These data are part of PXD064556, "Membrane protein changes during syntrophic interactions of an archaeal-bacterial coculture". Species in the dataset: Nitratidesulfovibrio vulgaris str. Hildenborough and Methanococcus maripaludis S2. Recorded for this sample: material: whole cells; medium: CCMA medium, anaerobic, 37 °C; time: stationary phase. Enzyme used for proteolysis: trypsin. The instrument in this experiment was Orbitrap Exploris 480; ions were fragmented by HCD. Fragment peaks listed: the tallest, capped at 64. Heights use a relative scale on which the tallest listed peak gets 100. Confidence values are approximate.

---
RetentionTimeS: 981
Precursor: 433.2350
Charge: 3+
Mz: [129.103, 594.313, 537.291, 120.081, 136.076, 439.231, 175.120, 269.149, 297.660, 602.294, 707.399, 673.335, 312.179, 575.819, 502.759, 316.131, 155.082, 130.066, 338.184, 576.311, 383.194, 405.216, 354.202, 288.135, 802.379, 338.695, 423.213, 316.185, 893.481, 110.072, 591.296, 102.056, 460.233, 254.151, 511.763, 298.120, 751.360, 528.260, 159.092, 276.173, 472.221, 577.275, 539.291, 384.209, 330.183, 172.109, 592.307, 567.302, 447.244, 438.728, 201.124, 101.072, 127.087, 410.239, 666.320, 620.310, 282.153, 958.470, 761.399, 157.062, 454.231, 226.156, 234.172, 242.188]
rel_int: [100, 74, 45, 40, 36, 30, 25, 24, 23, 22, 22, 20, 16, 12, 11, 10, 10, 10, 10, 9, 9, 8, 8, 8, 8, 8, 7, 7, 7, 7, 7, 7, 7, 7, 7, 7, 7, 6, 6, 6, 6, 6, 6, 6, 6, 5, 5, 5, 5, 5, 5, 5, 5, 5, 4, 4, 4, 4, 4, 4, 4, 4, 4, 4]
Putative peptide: FKEWLGPQHR (confidence 99%)
Modified residues: none; Formula: C61H88N18O14; Intensity explained: 53%; Protein: Glycosyltransferase (DVU_1891, Q72AU9); Stretches of unproven order: P7-Q8
Fragment assignments:
ion	m/z
imm(Q)	101.072
imm(E)	102.056
imm(H)	110.072
imm(F)	120.081
int GP-CO	127.087
int GP	155.082
imm(W)	159.092
y1+	175.120
y4++	269.149
b2+	276.173
int EW-CO	288.135
y5++	297.660
int EW-H2O	298.120
y2+	312.179
int EW	316.131
y6++	354.202
y9+++	384.209
b3+	405.216
y3-NH3+	423.213
y7-NH3++	438.728
y7++	447.244
y8-H2O++	502.759
y8++	511.763
y4+	537.291
y9-NH3++	567.302
y9++	575.819
b4+	591.296
y5+	594.313
y6+	707.399
b6+	761.399
y7+	893.481